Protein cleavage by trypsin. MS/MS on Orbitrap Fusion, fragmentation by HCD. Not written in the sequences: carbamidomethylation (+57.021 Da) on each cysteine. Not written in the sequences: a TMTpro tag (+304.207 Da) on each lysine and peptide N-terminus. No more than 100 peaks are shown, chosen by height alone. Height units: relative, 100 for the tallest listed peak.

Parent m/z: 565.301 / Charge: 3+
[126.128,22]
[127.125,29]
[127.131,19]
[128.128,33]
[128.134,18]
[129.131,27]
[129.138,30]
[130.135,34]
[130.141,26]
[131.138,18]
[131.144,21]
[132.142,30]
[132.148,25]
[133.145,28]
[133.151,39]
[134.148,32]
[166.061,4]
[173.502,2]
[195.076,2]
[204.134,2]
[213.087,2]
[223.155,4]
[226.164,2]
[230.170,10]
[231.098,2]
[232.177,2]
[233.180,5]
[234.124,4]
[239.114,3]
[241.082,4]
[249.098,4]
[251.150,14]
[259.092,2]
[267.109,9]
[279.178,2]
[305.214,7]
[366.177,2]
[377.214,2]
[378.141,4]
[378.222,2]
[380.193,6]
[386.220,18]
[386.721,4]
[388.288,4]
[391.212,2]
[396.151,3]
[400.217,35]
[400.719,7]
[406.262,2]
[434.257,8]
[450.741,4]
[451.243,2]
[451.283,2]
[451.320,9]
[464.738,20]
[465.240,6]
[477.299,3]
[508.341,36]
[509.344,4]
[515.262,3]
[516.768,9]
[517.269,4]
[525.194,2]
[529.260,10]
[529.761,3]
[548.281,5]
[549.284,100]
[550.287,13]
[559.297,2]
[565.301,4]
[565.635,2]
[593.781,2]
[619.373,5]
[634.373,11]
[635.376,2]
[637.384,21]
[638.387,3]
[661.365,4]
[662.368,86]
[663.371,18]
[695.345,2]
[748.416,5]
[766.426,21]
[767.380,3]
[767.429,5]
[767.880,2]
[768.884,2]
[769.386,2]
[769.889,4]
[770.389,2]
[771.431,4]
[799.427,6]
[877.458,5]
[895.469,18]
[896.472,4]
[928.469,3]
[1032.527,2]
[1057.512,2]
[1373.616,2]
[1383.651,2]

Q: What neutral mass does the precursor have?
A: From (m/z − 1.00728) × 3 we get 1692.881 Da.

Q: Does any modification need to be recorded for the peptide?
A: The answer is no.

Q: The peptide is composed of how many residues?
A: Its length is 9 residues.

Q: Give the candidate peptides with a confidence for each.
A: EDLHEEEGK (almost certain, 99%)

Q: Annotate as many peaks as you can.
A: 451.32 = y1 | 226.16 = y1++ | 508.34 = y2 | 637.38 = y3 | 766.43 = y4 | 895.47 = y5 | 1032.53 = y6 | 516.77 = y6++ | 434.26 = b1 | 549.28 = b2 | 662.37 = b3 | 799.43 = b4 | 400.22 = b4++ | 928.47 = b5 | 464.74 = b5++ | 1057.51 = b6 | 529.26 = b6++ | 593.78 = b7++ | 619.37 = y3-H2O | 748.42 = y4-H2O | 877.46 = y5-H2O | 391.21 = b4-H2O++ | 406.26 = a1 | 634.37 = a3 | 771.43 = a4 | 559.30 = precursor-H2O+++ | 565.30 = precursor+++ | 223.16 = internal LH-CO | 231.10 = internal EE-CO | 239.11 = internal HE-CO | 241.08 = internal EE-H2O | 249.10 = internal HE-H2O | 251.15 = internal LH | 259.09 = internal EE | 267.11 = internal HE | 366.18 = internal DLH | 378.14 = internal HEE-H2O | 380.19 = internal LHE | 396.15 = internal HEE | 525.19 = internal HEEE | 305.21 = cleaved tag | 126.13 = reporter ion | 127.13 = reporter ion | 127.13 = reporter ion | 128.13 = reporter ion | 128.13 = reporter ion | 129.13 = reporter ion | 129.14 = reporter ion | 130.14 = reporter ion | 130.14 = reporter ion | 131.14 = reporter ion | 131.14 = reporter ion | 132.14 = reporter ion | 132.15 = reporter ion | 133.15 = reporter ion | 133.15 = reporter ion | 134.15 = reporter ion | 400.72 = b4++ iso1 | 465.24 = b5++ iso1 | 509.34 = y2 iso1 | 517.27 = y6++ iso1 | 529.76 = b6++ iso1 | 550.29 = b2 iso1 | 565.64 = precursor+++ iso1 | 635.38 = a3 iso1 | 638.39 = y3 iso1 | 663.37 = b3 iso1 | 767.43 = y4 iso1 | 896.47 = y5 iso1

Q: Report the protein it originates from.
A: High mobility group nucleosome-binding domain-containing protein 5 (Hmgn5, B4F777), residues 271 to 279; it is shared, with other genes numbering 3.